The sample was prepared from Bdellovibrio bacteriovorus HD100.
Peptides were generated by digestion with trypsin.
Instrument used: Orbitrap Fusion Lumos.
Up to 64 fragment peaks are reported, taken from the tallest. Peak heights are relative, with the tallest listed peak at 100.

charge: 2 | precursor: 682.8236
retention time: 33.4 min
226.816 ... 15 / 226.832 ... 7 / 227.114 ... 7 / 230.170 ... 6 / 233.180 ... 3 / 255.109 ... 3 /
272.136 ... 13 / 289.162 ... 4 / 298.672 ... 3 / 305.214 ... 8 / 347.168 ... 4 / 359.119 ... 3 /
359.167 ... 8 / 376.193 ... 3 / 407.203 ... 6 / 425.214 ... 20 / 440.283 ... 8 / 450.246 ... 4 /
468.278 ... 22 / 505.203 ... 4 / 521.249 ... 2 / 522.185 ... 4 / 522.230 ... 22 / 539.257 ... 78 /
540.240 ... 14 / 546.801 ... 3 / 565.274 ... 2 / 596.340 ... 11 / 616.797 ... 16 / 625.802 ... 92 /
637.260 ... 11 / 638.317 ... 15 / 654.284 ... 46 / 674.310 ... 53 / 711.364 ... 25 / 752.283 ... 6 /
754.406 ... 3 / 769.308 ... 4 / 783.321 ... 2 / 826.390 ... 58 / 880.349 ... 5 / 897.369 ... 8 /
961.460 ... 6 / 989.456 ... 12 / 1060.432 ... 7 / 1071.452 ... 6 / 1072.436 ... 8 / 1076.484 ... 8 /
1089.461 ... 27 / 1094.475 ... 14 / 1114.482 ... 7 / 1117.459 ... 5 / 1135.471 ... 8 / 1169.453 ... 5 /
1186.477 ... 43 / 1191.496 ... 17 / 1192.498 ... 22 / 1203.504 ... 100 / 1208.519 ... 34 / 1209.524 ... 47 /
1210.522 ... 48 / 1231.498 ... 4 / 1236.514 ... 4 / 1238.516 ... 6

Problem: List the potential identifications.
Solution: (+304.21)-YQDDYSRN
Probability correct: 99%

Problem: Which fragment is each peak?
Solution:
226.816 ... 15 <?> / 226.832 ... 7 <?> / 227.114 ... 7 <?> / 230.170 ... 6 <?> / 233.180 ... 3 <?> / 255.109 ... 3 <?> /
272.136 ... 13 <y_2-NH3> / 289.162 ... 4 <y_2> / 298.672 ... 3 <?> / 305.214 ... 8 <tag ion> / 347.168 ... 4 <?> / 359.119 ... 3 <internal QDD> /
359.167 ... 8 <y_3-NH3> / 376.193 ... 3 <y_3> / 407.203 ... 6 <internal YSR> / 425.214 ... 20 <?> / 440.283 ... 8 <a_1> / 450.246 ... 4 <?> /
468.278 ... 22 <b_1> / 505.203 ... 4 <?> / 521.249 ... 2 <y_4-H2O> / 522.185 ... 4 <internal QDDY> / 522.230 ... 22 <y_4-NH3> / 539.257 ... 78 <y_4> /
540.240 ... 14 <?> / 546.801 ... 3 <?> / 565.274 ... 2 <?> / 596.340 ... 11 <b_2> / 616.797 ... 16 <b_7^2> / 625.802 ... 92 <?> /
637.260 ... 11 <y_5-NH3> / 638.317 ... 15 <?> / 654.284 ... 46 <y_5> / 674.310 ... 53 <prec-NH3^2> / 711.364 ... 25 <b_3> / 752.283 ... 6 <y_6-NH3> /
754.406 ... 3 <?> / 769.308 ... 4 <y_6> / 783.321 ... 2 <?> / 826.390 ... 58 <b_4> / 880.349 ... 5 <y_7-NH3> / 897.369 ... 8 <y_7> /
961.460 ... 6 <a_5> / 989.456 ... 12 <b_5> / 1060.432 ... 7 <?> / 1071.452 ... 6 <?> / 1072.436 ... 8 <?> / 1076.484 ... 8 <b_6> /
1089.461 ... 27 <?> / 1094.475 ... 14 <?> / 1114.482 ... 7 <?> / 1117.459 ... 5 <?> / 1135.471 ... 8 <?> / 1169.453 ... 5 <?> /
1186.477 ... 43 <?> / 1191.496 ... 17 <?> / 1192.498 ... 22 <?> / 1203.504 ... 100 <?> / 1208.519 ... 34 <?> / 1209.524 ... 47 <?> /
1210.522 ... 48 <?> / 1231.498 ... 4 <?> / 1236.514 ... 4 <?> / 1238.516 ... 6 <?>

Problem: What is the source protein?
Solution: mannose-1-phosphate guanylyltransferase (manC, Q6MJ44), residues 457 to 464.

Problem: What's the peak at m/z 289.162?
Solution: m/z 289.162 is assigned as y_2, that is, the last 2 residues (RN), charge 1+.